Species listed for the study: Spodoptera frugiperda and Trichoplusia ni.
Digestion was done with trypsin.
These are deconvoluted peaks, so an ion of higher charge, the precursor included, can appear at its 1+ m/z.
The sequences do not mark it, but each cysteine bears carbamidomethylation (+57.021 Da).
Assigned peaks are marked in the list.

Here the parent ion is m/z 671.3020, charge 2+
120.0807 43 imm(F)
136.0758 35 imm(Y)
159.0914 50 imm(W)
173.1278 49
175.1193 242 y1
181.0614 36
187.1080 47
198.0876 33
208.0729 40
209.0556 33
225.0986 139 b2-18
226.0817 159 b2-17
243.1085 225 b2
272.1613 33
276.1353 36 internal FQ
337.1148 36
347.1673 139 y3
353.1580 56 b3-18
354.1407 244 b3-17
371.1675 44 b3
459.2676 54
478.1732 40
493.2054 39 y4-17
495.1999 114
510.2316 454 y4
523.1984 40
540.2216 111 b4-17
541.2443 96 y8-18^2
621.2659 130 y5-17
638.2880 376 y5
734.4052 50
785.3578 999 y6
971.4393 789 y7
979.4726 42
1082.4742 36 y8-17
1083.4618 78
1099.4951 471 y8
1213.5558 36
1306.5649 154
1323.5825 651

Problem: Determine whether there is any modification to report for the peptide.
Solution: Nope.

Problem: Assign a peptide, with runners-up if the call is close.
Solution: QNQWFQYGDR [very strong, 99%]

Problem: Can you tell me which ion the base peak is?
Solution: The ion y6 gives the peak at m/z 785.3578; it corresponds to the last 6 residues (FQYGDR), charge 1+.